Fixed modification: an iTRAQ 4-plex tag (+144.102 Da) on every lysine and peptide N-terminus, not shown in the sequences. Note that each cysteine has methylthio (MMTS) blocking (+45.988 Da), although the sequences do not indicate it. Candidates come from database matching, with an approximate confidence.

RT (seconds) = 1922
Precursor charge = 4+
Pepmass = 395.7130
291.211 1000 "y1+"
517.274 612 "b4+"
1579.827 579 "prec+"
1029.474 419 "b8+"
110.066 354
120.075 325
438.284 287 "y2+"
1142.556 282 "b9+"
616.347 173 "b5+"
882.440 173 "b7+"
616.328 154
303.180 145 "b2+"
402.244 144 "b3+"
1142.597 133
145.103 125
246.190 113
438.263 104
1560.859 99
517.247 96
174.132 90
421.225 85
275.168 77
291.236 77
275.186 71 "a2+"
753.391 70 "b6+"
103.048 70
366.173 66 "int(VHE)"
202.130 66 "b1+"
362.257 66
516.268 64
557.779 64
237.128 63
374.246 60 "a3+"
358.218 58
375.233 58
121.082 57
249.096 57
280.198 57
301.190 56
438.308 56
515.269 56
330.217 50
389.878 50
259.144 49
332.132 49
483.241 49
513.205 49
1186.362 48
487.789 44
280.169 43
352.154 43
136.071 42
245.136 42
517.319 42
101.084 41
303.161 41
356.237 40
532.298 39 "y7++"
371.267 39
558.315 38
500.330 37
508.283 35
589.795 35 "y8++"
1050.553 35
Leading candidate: GTVDVHEM[Oxidation]LFK, probability 99%
Bond coverage: 10 of 10
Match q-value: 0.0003
Residues the ladder does not order: none

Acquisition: The sample under study is from Arabidopsis thaliana. Experimental condition: material: root; fraction: SCX fraction 48. Peptides were generated by digestion with trypsin. Source instrument: TripleTOF 5600.